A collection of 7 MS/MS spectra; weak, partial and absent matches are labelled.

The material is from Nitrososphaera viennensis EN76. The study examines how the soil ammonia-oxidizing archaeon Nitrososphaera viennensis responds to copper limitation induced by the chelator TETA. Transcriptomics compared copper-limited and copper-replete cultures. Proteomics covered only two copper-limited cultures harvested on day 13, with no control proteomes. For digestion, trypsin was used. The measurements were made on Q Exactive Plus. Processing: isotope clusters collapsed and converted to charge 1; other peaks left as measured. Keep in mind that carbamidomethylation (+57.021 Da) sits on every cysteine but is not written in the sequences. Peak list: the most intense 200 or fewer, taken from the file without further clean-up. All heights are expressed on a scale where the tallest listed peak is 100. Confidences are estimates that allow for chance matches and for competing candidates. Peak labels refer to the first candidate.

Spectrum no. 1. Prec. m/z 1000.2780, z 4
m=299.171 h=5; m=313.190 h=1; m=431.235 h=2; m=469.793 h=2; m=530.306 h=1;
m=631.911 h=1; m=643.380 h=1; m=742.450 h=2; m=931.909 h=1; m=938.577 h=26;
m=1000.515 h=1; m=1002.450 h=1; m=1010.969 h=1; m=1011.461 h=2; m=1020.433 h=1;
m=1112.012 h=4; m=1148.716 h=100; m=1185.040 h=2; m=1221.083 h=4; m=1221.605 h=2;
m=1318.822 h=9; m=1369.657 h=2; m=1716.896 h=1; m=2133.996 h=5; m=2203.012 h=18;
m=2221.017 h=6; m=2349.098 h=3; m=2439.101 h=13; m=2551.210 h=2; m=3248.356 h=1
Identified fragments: 431.24 [y4]; 530.31 [y5 +V]; 643.38 [y6 +L]; 742.45 [y7 +V]; 938.58 [y9 +PV]; 469.79 [y9²⁺]; 1148.72 [y11 +PI]; 1318.82 [y13 +GL]; 931.91 [b17²⁺]; 1010.97 [b19²⁺ +SA]; 2134.00 [b20 +L]; 2221.02 [b21 +S]; 2439.10 [b23 +FA]; 2203.01 [b21-H2O]; 299.17 [internal LQG]
Suggested sequence: YDGIIVSHGTDTMHYTASALSFALQGLPIPVVLVGAQR (prob. 90%)
Calculated monoisotopic mass: 3997.0772 Da | Matched intensity: 87% | Residues whose order the peaks leave open: Y1-A17, S18-A19, F22-A23, L24-Q25, G26-L27, P28-I29, P30-V31, G35-R38

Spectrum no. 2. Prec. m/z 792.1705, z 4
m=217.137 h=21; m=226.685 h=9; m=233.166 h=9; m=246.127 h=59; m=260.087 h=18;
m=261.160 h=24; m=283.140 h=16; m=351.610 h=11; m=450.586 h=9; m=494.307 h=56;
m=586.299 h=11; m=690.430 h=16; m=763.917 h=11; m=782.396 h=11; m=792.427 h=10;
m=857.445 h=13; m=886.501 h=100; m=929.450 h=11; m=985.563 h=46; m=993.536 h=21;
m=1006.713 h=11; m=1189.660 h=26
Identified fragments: 886.50 [y9]; 985.56 [y10 +V]; 1189.66 [y12 +GF]; 763.92 [y15²⁺ +ISH]
Suggested sequence: GMPLDKDVNLEKLADISHGFVGADLQALAK (prob. 60%)

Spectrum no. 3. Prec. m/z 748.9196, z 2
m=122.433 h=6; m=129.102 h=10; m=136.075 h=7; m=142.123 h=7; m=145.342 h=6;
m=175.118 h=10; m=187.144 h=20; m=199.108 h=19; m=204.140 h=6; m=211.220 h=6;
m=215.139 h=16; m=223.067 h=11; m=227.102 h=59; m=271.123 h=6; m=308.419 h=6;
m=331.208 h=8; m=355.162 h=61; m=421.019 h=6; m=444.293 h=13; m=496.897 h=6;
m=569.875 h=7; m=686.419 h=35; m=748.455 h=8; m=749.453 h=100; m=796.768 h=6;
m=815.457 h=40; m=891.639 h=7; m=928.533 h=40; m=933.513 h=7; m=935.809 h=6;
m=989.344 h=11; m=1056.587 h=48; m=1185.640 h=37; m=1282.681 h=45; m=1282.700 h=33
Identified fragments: 175.12 [y1 +R]; 331.21 [y3 +GV]; 444.29 [y4 +L]; 686.42 [y6 +EI]; 815.46 [y7 +E]; 928.53 [y8 +I]; 1056.59 [y9 +Q]; 1185.64 [y10 +E]; 1282.70 [y11 +P]; 215.14 [b2 +LT]; 187.14 [a2]; 199.11 [internal TP]; 227.10 [internal PE]; 355.16 [internal PEQ]
Suggested sequence: LTPEQIEEILGVR (prob. 99%)
Calculated monoisotopic mass: 1495.8246 Da | Matched intensity: 61% | Residues whose order the peaks leave open: L1-T2, E8-I9, G11-V12

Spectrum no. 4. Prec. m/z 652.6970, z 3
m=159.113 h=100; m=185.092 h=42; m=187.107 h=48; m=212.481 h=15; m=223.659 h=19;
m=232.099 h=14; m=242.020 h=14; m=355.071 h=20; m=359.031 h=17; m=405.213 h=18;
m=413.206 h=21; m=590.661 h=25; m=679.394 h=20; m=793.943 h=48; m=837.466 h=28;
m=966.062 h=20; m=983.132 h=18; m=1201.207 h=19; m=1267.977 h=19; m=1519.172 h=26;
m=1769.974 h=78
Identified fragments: 159.11 [y3²⁺ +VAK]; 679.39 [y12²⁺]; 1769.97 [y16]; 590.66 [y16³⁺]; 187.11 [b2 +VS]; 413.21 [internal PSVE]
Suggested sequence: VSPSVEVVEKSDNRIVAK (prob. 60%)

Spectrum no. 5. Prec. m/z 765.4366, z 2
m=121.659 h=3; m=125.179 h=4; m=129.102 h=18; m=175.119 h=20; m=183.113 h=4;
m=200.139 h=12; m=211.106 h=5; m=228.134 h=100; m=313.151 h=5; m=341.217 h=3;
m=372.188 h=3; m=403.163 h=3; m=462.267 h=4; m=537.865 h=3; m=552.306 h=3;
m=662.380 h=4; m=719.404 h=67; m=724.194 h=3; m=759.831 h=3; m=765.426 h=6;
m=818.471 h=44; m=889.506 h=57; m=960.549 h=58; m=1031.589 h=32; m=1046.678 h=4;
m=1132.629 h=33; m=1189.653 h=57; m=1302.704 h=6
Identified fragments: 175.12 [y1 +R]; 462.27 [y4 +TSV]; 662.38 [y6 +TV]; 719.40 [y7 +G]; 818.47 [y8 +V]; 889.51 [y9 +A]; 960.55 [y10 +A]; 1031.59 [y11 +A]; 1132.63 [y12 +T]; 1189.65 [y13 +G]; 228.13 [b2 +LN]; 341.22 [b3 +I]; 211.11 [b2-NH3]; 200.14 [a2]
Suggested sequence: LNIGTAAAVGTVTSVR (prob. 99%)
Calculated monoisotopic mass: 1528.8573 Da | Matched intensity: 88% | Residues whose order the peaks leave open: L1-N2, T11-V12, T13-V15

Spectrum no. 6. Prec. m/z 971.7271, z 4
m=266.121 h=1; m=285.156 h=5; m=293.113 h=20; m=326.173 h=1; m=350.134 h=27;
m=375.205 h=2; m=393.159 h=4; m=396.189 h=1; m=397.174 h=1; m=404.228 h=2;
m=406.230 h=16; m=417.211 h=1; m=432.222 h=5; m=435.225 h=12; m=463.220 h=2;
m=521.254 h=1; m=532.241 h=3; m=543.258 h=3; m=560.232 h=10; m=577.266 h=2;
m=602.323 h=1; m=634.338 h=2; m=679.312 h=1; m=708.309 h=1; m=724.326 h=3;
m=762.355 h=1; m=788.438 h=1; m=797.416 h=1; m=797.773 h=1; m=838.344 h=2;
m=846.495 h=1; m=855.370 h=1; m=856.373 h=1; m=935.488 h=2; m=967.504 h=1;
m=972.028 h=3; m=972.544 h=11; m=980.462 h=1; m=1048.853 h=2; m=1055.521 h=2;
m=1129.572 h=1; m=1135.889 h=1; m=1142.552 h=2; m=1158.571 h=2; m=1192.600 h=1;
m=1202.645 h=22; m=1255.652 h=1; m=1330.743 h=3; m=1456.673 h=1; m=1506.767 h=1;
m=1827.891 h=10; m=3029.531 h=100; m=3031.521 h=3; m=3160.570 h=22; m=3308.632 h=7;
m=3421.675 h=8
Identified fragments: 406.23 [y4]; 521.25 [y5 +D]; 634.34 [y6 +L]; 846.50 [y8 +VL]; 1202.65 [y11 +PCV]; 1330.74 [y12 +K]; 3029.53 [y27]; 3160.57 [y28 +M]; 3421.68 [y30 +NF]; 293.11 [b2 +YE]; 350.13 [b3 +G]; 463.22 [b4 +L]; 577.27 [b5 +N]; 724.33 [b6 +F]; 855.37 [b7 +M]; 1506.77 [y27-NH3²⁺]; 560.23 [b5-NH3]; 838.34 [b7-NH3]; 435.23 [a4]; 285.16 [internal GLN]; 326.17 [internal PEV]; 375.21 [internal LNF]; 393.16 [internal NFM]; 432.22 [internal GLNF]; 856.37 [b7 13C]
Suggested sequence: YEGLNFMPEVSTPRPQEYGDKDKPCVVLLDTGTK (prob. 90%)
Calculated monoisotopic mass: 3882.8808 Da | Matched intensity: 79% | Residues whose order the peaks leave open: Y1-E2, P8-D22, P24-V26, V27-L28, T31-K34

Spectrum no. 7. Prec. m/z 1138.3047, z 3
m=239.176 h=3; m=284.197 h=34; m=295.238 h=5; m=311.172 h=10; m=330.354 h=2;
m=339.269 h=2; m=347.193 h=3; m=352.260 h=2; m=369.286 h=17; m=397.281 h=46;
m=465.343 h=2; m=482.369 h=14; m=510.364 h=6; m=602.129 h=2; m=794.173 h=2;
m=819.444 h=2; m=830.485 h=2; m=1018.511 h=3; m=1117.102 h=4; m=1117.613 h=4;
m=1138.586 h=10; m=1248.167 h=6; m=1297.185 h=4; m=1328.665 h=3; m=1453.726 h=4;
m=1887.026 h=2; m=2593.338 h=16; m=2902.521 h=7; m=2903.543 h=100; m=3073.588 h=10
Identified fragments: 347.19 [y3 +AEK]; 830.49 [y8]; 1117.10 [y21²⁺]; 2593.34 [y24 +VCT]; 1297.19 [y24²⁺]; 2903.54 [y27 +PNV]; 3073.59 [y29 +GL]; 397.28 [b4]; 510.36 [b5 +L]; 369.29 [a4]; 482.37 [a5]; 284.20 [internal LLG]; 311.17 [internal PNV]; 1117.61 [y21²⁺ 13C]
Suggested sequence: LLLGLPNVVCTPHIGAQTKEAQELASIVIAEK (prob. 60%)